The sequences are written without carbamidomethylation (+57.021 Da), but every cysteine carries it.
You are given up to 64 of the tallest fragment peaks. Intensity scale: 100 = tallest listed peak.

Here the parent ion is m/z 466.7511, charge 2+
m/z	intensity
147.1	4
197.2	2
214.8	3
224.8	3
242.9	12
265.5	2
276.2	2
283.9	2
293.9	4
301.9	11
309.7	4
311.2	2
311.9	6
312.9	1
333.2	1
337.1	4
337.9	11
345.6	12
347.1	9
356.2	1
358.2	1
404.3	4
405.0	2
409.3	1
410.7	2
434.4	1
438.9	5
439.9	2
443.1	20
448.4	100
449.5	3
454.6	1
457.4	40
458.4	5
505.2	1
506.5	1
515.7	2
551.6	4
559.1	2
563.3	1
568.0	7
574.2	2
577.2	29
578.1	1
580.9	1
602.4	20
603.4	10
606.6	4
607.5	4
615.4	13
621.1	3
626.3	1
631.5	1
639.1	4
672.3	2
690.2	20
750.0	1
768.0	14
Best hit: EILETAEK, probability 0.99
Theoretical neutral mass: 931.4862 Da | Bonds covered: 6 of 7 | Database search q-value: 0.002 | Source protein: UDP-glucose 4-epimerase (Amuc_1125, B2UR66) | Residues: 262-269 | Organism: Akkermansia muciniphila | Precursor neutral mass: 931.488 Da
Identified fragments: y1 at 147.1 | b2 at 242.9 | y2 at 276.2 | y6^2 at 345.6 | y3 at 347.1 | y4 at 448.4 | y4 13C at 449.5 | parent-H2O^2 at 457.4 | y5 at 577.2 | y5 13C at 578.1 | y6 at 690.2

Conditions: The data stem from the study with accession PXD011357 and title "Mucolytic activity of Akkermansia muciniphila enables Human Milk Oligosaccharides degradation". Source species: Akkermansia muciniphila ATCC BAA-835. Recorded for this sample: strain: Muc T (ATCC BAA-835); material: cells; genotype: wild type; medium: basal medium with 0.5% purified mucin; time: 15 h. The digesting enzyme was trypsin. MS instrument: LTQ Orbitrap | fragmentation: CID. Fragment tolerance: 0.5 m/z.